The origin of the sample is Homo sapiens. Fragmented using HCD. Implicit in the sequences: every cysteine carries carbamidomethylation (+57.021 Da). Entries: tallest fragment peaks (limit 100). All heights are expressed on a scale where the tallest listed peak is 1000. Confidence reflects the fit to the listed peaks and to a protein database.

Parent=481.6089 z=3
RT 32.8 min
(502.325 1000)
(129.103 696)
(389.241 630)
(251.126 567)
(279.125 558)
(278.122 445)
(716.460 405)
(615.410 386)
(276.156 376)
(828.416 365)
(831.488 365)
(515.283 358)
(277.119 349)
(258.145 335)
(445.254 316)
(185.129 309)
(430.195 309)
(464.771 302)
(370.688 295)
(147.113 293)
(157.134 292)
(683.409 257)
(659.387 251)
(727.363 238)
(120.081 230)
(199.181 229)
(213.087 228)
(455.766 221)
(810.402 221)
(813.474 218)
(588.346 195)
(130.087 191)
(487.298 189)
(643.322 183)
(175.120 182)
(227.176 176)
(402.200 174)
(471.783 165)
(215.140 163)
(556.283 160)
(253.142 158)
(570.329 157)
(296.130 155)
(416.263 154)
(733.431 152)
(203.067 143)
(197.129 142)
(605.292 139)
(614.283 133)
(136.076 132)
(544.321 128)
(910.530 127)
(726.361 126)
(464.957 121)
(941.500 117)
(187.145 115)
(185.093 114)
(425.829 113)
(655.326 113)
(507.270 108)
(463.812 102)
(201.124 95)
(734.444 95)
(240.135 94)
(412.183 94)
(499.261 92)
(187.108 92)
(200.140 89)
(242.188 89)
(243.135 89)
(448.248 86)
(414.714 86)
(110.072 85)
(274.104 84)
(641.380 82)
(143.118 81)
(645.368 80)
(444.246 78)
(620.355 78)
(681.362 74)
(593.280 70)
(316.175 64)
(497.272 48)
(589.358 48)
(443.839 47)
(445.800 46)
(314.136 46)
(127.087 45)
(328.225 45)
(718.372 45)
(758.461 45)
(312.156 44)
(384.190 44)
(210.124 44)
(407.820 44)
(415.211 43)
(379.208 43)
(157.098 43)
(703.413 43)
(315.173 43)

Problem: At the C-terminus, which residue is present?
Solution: Residue: lysine (K).

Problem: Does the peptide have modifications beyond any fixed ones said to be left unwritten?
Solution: Nope.

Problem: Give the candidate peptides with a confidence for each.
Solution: IKSDAPDTLLLEK (prob. 0.99)

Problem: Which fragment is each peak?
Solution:
y1-H2O+: 129.103
y1-NH3+: 130.087
y1+: 147.113
b2+: 242.188
b5++: 258.145
internal SDA: 274.104
y2+: 276.156
internal PDT: 314.136
internal TLL: 328.225
y3+: 389.241
internal KSDA: 402.200
b8++: 414.714
b4+: 444.246
y8-H2O++: 455.766
y8++: 464.771
b5-H2O+: 497.272
y4+: 502.325
b5+: 515.283
y5+: 615.410
y6+: 716.460
b7+: 727.363
b8-H2O+: 810.402
y7-H2O+: 813.474
b8+: 828.416
y7+: 831.488
y8-H2O+: 910.530
b9+: 941.500

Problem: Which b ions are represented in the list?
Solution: b2, b4, b5, b7, b8 and b9.

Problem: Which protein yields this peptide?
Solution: Geranylgeranyl transferase type-2 subunit beta (RABGGTB, P53611), residues 10 to 22.

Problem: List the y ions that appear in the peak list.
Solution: y1, y2, y3, y4, y5, y6, y7 and y8.

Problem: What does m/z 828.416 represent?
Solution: m/z 828.416 is identified as b8+, representing the first 8 residues (IKSDAPDT), charge 1+.